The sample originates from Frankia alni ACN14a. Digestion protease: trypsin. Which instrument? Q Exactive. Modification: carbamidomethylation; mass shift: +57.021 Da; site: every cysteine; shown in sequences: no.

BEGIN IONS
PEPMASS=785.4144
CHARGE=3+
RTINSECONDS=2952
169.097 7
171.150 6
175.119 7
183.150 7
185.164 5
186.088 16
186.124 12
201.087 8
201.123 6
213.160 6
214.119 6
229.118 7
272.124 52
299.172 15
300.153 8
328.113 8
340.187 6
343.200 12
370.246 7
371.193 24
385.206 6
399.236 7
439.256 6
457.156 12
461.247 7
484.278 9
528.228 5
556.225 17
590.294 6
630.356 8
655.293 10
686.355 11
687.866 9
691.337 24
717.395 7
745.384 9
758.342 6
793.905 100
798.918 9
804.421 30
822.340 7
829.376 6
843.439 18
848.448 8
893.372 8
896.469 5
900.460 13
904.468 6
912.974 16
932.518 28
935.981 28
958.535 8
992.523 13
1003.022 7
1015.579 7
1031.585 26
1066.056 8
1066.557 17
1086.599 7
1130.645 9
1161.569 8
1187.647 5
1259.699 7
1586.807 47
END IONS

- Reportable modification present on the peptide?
  None.

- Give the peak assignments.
  175.12 [y1+], 185.16 [int(VL-CO)], 186.09 [int(AN)], 186.12 [int(NV-CO)], 201.09 [int(AE)], 201.12 [int(EV-CO)], 213.16 [int(VL)], 214.12 [int(NV)], 229.12 [int(EV)], 272.12 [b3+], 299.17 [int(LAN)], 328.11 [int(PDD)], 343.20 [a4+], 371.19 [b4+], 457.16 [int(PDDE)], 461.25 [y4+], 484.28 [b5+], 556.23 [int(PDDEV)], 590.29 [y5+], 630.36 [y11++], 655.29 [int(PDDEVV)], 687.87 [y12++], 691.34 [y6+], 745.38 [y13++], 793.91 [y14++], 804.42 [y7+], 843.44 [y15++], 848.45 [b9-NH3+], 900.46 [y16++], 932.52 [y8+], 935.98 [y17++], 992.52 [y18++], 1031.59 [y9+], 1130.65 [y10+], 1259.70 [y11+], 1586.81 [y14+]

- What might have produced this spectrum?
  1) AAEVLANVPDDEVVKITETNAR - 99%

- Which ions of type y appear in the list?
  y1, y4, y5, y6, y7, y8, y9, y10, y11, y12, y13, y14, y15, y16, y17 and y18.

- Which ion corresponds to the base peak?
  Identity of m/z 793.905: y14++ - the last 14 residues (PDDEVVKITETNAR), charge 2+.

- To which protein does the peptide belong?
  Amidohydrolase-related domain-containing protein (FRAAL3525, Q0RJZ2), residues 381 to 402.

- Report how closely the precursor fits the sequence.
  Calculated m/z: 785.4114; error: +3.8 ppm.